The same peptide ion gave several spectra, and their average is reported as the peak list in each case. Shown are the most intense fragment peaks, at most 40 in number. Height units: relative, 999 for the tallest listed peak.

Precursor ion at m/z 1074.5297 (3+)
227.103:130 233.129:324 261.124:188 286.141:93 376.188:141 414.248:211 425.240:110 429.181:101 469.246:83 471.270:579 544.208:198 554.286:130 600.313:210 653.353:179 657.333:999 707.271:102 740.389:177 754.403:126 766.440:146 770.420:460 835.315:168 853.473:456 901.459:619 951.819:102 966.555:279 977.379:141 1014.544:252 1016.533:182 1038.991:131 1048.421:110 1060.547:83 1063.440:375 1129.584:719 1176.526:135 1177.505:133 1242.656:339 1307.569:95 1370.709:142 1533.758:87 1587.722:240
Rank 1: LSPVVEEVLYPAM(+15.99)EDYQLDIMIGEGPAAR - secure, 99%
Modifications: oxidation on M13; Elemental formula: C143H225N33O47S2; Calculated mass: 3220.5672 Da; Matched intensity: 59%; Protein match: Holliday junction branch migration complex subunit RuvB (ruvB, P0A812); Location: 118-146; Taxon: Escherichia coli; Residues the ladder does not order: L1-E7, Y10-Y16, L18-D19, P26-R29
Identified fragments:
227.103 130 ?
233.129 324 YP-CO internal
261.124 188 YP internal
286.141 93 ?
376.188 141 ?
414.248 211 y4
425.240 110 PVVE internal
429.181 101 ?
469.246 83 ?
471.270 579 y5
544.208 198 ?
554.286 130 PVVEE internal
600.313 210 y6
653.353 179 PVVEEV internal
657.333 999 y7
707.271 102 ?
740.389 177 ?
754.403 126 b7
766.440 146 ?
770.420 460 y8
835.315 168 ?
853.473 456 b8
901.459 619 y9
951.819 102 ?
966.555 279 b9
977.379 141 ?
1014.544 252 y10
1016.533 182 ?
1038.991 131 ?
1048.421 110 ?
1060.547 83 ?
1063.440 375 ?
1129.584 719 ?
1176.526 135 ?
1177.505 133 ?
1242.656 339 y12
1307.569 95 ?
1370.709 142 y13
1533.758 87 ?
1587.722 240 ?

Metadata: This one is from Escherichia coli. The peptide ions were fragmented by HCD.